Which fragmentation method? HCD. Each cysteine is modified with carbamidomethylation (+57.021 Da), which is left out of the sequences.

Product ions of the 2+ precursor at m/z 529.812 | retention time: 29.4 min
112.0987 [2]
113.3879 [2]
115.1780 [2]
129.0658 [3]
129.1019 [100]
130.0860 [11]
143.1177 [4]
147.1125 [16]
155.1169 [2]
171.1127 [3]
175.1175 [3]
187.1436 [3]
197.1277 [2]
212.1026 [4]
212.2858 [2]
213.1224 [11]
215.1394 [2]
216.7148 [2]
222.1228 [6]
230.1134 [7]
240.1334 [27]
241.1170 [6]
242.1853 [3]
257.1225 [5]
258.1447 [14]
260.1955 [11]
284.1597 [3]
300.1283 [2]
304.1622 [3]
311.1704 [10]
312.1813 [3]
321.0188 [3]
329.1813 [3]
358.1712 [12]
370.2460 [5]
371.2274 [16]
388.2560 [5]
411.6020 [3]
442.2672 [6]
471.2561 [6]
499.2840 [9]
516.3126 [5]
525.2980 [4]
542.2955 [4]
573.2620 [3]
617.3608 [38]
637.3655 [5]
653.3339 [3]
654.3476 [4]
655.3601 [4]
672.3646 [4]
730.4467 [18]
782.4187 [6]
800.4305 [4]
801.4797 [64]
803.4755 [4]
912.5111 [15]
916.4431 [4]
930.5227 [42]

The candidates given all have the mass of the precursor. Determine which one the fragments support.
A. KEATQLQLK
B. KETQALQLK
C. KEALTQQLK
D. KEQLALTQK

KEALTQQLK (C). Series b and y, matched ions: 9 for A, 7 for B, 12 for C and 6 for D.

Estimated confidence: 99%
Assigned peaks: 129.10 = y1-H2O, 801.48 = y7, 930.52 = y8, 617.36 = y5, 240.13 = b2-H2O, 730.45 = y6, 371.23 = y3-NH3, 147.11 = y1, 912.51 = b8, 258.14 = b2, 358.17 = int(TQQ), 260.20 = y2, 213.12 = b4-NH3++, 130.09 = y1-NH3, 311.17 = b3-H2O, 499.28 = y4-NH3, 230.11 = int(TQ), 241.12 = b2-NH3, 442.27 = b4, 471.26 = int(LTQQ), 257.12 = int(QQ), 516.31 = y4, 388.26 = y3, 370.25 = y3-H2O, 212.10 = int(TQ-H2O), 525.30 = b5-H2O, 654.35 = b6-NH3, 242.19 = y2-H2O, 329.18 = b3, 187.14 = int(LT-CO), 215.14 = int(LT), 197.13 = int(LT-H2O)